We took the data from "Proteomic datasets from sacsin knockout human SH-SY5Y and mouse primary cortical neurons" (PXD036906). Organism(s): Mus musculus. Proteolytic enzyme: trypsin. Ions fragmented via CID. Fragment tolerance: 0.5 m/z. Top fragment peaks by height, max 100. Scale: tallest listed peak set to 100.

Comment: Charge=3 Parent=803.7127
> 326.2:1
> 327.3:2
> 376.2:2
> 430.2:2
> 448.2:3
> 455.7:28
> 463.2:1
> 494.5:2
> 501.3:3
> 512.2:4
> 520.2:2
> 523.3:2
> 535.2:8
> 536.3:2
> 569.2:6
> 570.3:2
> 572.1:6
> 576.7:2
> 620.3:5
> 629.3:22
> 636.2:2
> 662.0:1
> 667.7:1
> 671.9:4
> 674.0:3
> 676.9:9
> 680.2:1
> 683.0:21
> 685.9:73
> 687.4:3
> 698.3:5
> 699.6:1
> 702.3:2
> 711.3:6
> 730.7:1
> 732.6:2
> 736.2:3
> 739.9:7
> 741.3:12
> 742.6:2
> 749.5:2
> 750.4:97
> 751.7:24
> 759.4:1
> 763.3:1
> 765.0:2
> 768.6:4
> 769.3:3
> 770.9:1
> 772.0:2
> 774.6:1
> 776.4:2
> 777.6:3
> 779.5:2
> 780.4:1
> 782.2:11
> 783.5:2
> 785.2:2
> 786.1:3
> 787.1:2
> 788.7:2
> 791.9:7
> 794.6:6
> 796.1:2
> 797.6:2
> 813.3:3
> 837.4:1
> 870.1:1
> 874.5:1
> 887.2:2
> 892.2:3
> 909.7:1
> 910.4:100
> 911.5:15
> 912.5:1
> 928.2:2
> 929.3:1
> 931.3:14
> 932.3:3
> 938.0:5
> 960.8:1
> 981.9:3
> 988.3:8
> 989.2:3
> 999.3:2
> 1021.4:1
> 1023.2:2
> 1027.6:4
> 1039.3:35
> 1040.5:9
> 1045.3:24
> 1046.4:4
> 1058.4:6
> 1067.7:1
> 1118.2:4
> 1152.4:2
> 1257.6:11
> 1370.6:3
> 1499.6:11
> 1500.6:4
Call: [TMT6plex]-SLAADDEGGPDLEPDYSTATR (very high)
Modifications: a TMT 6/10/11-plex tag on the N-terminus
Calculated mass: 2408.1182 Da
Organism: Mus musculus
Measured neutral mass: 2408.116 Da
Order not fixed by the main ion series: S1-L2, A4-D5, D6-E7, P10-D11, T18-R21
Interpreted peaks: b2 (430.2), y4 (448.2), y8^2 (455.7), b3 (501.3), y9^2 (520.2), y5 (535.2), y5 isotope (536.3), y10^2 (576.7), b11^2 (629.3), b12-H2O^2 (676.9), y12^2 (683.0), b12^2 (685.9), b5 (687.4), y6 (698.3), y13^2 (711.3), y14^2 (739.9), b13-H2O^2 (741.3), b13^2 (750.4), y7 (813.3), y8-H2O (892.2), y8 (910.4), y8 isotope (911.5), b7 (931.3), b7 isotope (932.3), b16^2 (938.0), b8 (988.3), b8 isotope (989.2), y9 (1039.3), y9 isotope (1040.5), b9 (1045.3), b9 isotope (1046.4), b19-H2O^2 (1058.4), y10 (1152.4), b11 (1257.6), b12 (1370.6), b13 (1499.6), b13 isotope (1500.6)